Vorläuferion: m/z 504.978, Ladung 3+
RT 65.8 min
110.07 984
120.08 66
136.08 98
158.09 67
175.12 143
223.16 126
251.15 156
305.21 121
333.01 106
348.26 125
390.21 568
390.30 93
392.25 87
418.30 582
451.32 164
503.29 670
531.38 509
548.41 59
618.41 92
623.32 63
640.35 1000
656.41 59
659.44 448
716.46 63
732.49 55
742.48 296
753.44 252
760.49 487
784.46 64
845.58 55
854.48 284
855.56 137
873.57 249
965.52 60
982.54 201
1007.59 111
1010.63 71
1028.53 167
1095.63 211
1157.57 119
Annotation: 175.12 (y1 +R), 390.21 (y4 +GTG), 503.29 (y5 +L), 640.35 (y6 +H), 753.44 (y7 +L), 854.48 (y8 +T), 982.54 (y9 +Q), 1095.63 (y10 +L), 418.30 (b1 +(+304.21)-L), 531.38 (b2 +L), 659.44 (b3 +Q), 760.49 (b4 +T), 873.57 (b5 +L), 1010.63 (b6 +H), 158.09 (y1-17), 623.32 (y6-17), 965.52 (y9-17), 742.48 (b4-18), 855.56 (b5-18), 390.30 (a1), 732.49 (a4), 845.58 (a5), 223.16 (int(LH-28)), 251.15 (int(LH)), 110.07 (imm H), 305.21 (tag ion)
Hits:
1. (+304.21)-LLQTLHLGTGR (very high)
PTMs: a TMTpro tag on the N-terminus | Elemental formula: C61[13C]7H118N18[15N]2O18 | Explained intensity: 85% | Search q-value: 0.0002 | Source protein: Teneurin transmembrane protein 1 (Tenm1, A0ABK0LR19) | Protein positions: 1992-2002 | Species: Rattus norvegicus

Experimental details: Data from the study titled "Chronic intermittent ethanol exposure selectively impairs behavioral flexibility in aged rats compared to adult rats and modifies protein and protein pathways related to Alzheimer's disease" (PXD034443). The sample was obtained from Rattus norvegicus. Experimental condition: material: hippocampus; time: aged (70 weeks old at start); tmt mix: ethanol gavage and water gavage rats; fraction: 22. Protein digestion was performed with trypsin. Spectra from Q Exactive HF.